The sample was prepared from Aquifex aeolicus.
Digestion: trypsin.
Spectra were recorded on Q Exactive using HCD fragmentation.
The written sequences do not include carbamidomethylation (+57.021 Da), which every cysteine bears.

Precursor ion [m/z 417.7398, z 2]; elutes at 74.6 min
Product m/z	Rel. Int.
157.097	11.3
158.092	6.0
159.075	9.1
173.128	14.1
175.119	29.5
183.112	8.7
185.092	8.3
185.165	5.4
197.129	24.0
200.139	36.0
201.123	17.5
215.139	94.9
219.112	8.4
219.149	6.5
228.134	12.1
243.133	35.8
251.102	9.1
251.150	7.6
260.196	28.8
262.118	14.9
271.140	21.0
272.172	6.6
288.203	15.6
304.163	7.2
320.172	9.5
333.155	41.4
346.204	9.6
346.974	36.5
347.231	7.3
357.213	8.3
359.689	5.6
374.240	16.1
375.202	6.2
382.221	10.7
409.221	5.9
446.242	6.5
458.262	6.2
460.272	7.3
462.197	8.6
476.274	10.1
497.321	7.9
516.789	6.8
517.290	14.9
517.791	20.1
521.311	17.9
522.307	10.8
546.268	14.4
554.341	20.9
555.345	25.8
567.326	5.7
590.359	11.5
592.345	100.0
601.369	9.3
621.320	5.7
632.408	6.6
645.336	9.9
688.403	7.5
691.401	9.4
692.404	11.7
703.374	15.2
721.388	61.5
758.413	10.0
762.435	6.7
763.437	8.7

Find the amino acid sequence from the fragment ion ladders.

The 2+ precursor ion, m/z 417.7398, has neutral mass 833.465 Da.

We read the y series from the C-terminus, starting from water plus a proton (19.018):
y2 260.196: +241.178 = a gap that could be K + L/I
y3 374.240: +114.044 = N
y4 521.311: +147.071 = F
y5 592.345: +71.034 = A
y6 721.388: +129.043 = E
Beyond the last y ion, up to the whole peptide (MH+): 113.08 = L/I

Reading, N- to C-terminus: LEAFN{241.178} (unresolved stretches are given as masses). Read L as L or I.

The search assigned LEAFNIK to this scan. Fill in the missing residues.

Gap 241.178 -> IK (241.179)
Calculated mass 833.465 Da; observed 833.465 Da.

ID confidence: 99%
Labelled peaks:
215.139  a2
243.133  b2
260.196  y2
333.155  internal AFN
357.213  y3-NH3
374.240  y3
375.202  internal FNI
446.242  internal AFNI
462.197  internal EAFN
521.311  y4
592.345  y5
703.374  y6-H2O
721.388  y6